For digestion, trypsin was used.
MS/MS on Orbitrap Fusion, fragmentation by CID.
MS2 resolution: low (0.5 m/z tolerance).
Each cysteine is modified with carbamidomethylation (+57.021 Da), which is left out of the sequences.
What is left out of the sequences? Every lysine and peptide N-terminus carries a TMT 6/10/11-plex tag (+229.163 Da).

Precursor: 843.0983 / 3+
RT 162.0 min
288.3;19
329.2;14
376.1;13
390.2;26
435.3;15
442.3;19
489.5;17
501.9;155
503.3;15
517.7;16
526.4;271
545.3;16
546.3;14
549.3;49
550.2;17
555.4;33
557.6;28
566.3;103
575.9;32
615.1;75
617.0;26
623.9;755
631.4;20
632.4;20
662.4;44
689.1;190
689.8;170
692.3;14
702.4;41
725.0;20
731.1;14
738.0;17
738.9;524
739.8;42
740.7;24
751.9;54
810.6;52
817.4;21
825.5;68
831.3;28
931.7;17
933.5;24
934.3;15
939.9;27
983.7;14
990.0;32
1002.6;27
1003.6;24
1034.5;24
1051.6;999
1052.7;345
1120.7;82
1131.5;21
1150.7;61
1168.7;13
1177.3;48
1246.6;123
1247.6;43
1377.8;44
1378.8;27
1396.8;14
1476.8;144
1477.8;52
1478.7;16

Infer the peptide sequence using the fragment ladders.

Precursor record: m/z 843.0983 | charge 3+ | neutral mass 2526.273 Da.

y series from the C-terminal end, starting value H2O + H+ (19.018):
y ion 435.3: +416.3 = a gap of unknown composition
y ion 549.3: +114.0 = N
y ion 662.4: +113.1 = L/I
y ion 825.5: +163.1 = Y
y ion 1051.6: +226.1 = a gap that could be E + P, or L/I + L/I
y ion 1150.7: +99.1 = V
MH+ minus the last y ion: 1376.6 = a gap of unknown composition

b ions: N-terminus first, starting mass one proton (1.007):
b1 329.2: +328.2 = V with the terminal +229.16
b2 442.3: +113.1 = L/I
b3 555.4: +113.1 = L/I
b4 702.4: +147.0 = perhaps F, or M(+15.99)
b5 817.4: +115.0 = D
b7 1002.6: +185.2 = a gap that could be A + N, or G + Q
b8 1131.5: +128.9 = E
b9 1246.6: +115.1 = D
b11 1476.8: +230.2 = a gap that could be D + D, or E + T, or M + V

b 1246.6 plus y 1150.7 differs from the neutral mass plus two protons by 131.0 = M

That gives VLL{147.0}D{185.2}EDMV{226.1}YLN{416.3}; these steps do not settle the rest. L is written for L/I.

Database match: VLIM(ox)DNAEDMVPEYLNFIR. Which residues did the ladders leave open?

147.0 Da is M(ox), whose residues add up to 147.035.
185.2 Da is NA, whose residues add up to 185.080.
226.1 Da is PE, whose residues add up to 226.095.
416.3 Da is FIR, whose residues add up to 416.254.
The whole peptide comes to 2526.270 Da, against 2526.273 measured.

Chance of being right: 99%
Fragment matches: 329.2 b1, 435.3 y3, 442.3 b2, 501.9 b7++, 526.4 y8++, 549.3 y4, 550.2 y4 13C, 555.4 b3, 566.3 b8++, 575.9 y9++, 623.9 b9++, 662.4 y5, 689.1 b10++, 702.4 b4, 738.9 b11++, 817.4 b5, 825.5 y6, 933.5 b14++, 990.0 b15++, 1002.6 b7, 1051.6 y8, 1052.7 y8 13C, 1120.7 b17++, 1131.5 b8, 1150.7 y9, 1177.3 b18++, 1246.6 b9, 1247.6 b9 13C, 1476.8 b11, 1477.8 b11 13C